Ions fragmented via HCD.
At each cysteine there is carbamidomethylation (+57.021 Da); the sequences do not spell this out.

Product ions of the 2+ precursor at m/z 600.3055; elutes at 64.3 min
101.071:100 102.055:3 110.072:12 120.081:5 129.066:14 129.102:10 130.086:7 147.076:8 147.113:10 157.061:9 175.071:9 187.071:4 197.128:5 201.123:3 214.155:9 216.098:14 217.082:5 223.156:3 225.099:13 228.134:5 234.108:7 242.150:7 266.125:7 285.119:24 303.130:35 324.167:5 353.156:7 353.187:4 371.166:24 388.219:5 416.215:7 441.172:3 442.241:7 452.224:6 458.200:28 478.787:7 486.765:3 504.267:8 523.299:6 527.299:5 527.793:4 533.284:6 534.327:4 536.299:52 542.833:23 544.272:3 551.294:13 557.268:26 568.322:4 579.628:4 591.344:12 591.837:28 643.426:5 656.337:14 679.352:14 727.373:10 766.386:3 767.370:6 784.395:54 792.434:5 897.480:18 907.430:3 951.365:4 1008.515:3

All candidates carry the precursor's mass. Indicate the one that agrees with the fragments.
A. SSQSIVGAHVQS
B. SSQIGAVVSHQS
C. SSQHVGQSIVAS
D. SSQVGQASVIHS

Option B, SSQIGAVVSHQS. b and y ions matched: 4 for A, 12 for B, 3 for C and 3 for D.

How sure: 99%
Ions assigned: y_2+ 234.108, y_3+ 371.166, y_4+ 458.200, y_5+ 557.268, y_6+ 656.337, y_7+ 727.373, y_8+ 784.395, y_9+ 897.480, b_2+ 175.071, b_3+ 303.130, b_4+ 416.215, b_6+ 544.272, y_2-H2O+ 216.098, y_2-NH3+ 217.082, y_3-H2O+ 353.156, y_4-NH3+ 441.172, y_8-H2O+ 766.386, y_8-NH3+ 767.370, y_10-NH3+ 1008.515, y_10-H2O++ 504.267, b_2-H2O+ 157.061, b_3-H2O+ 285.119, a_2+ 147.076, a_4+ 388.219, internal-GA 129.066, internal-QI-CO 214.155, internal-SH 225.099, internal-GAV 228.134, internal-QI 242.150, internal-HQ 266.125, internal-VSH 324.167, internal-VSHQ 452.224, imm Q 101.071, imm H 110.072